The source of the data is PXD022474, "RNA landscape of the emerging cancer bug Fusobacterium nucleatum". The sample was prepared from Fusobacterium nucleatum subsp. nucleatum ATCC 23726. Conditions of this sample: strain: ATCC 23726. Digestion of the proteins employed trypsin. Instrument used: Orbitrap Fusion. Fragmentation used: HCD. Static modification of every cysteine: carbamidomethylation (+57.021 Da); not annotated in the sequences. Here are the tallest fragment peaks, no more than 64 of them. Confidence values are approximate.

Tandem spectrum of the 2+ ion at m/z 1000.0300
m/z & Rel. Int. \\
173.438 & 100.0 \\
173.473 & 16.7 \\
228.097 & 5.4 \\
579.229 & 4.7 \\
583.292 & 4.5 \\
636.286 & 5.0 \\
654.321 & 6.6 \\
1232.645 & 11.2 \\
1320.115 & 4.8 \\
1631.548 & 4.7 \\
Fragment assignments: [(228.10, "b2"), (583.29, "b5"), (654.32, "b6"), (1232.65, "y11")]
Likeliest peptide: [Acetyl]-ANLNQAIPNIALTFVDDK
Estimated probability: 40%
Runners-up: -